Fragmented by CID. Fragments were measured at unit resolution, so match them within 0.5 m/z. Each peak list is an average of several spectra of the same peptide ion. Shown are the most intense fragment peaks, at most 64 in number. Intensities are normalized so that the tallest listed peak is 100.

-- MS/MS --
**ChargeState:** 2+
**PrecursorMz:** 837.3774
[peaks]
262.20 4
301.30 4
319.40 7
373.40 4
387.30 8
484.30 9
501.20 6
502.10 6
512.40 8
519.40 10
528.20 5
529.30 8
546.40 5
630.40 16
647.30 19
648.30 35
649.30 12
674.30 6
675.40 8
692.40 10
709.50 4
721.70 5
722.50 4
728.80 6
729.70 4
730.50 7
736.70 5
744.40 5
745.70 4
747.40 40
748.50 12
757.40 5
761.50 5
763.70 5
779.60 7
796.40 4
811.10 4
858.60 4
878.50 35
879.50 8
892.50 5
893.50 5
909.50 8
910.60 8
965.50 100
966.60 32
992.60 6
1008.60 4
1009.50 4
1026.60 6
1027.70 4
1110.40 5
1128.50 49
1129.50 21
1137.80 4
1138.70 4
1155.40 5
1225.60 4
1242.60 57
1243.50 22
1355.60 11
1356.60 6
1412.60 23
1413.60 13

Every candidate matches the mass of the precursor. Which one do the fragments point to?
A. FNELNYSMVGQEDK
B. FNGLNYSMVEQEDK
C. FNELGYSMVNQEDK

B (FNGLNYSMVEQEDK).

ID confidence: very high
Fragment assignments: 301.30 (b3-H2O), 501.20 (y4-H2O), 519.40 (y4), 528.20 (b5-H2O), 529.30 (b5-NH3), 546.40 (b5), 630.40 (y5-H2O), 648.30 (y5), 649.30 (y5 isotope), 692.40 (b6-NH3), 709.50 (b6), 747.40 (y6), 748.50 (y6 isotope), 796.40 (b7), 878.50 (y7), 879.50 (y7 isotope), 909.50 (b8-H2O), 965.50 (y8), 966.60 (y8 isotope), 1008.60 (b9-H2O), 1009.50 (b9-NH3), 1026.60 (b9), 1027.70 (b9 isotope), 1128.50 (y9), 1129.50 (y9 isotope), 1155.40 (b10), 1225.60 (y10-NH3), 1242.60 (y10), 1243.50 (y10 isotope), 1355.60 (y11), 1356.60 (y11 isotope), 1412.60 (b12 or y12)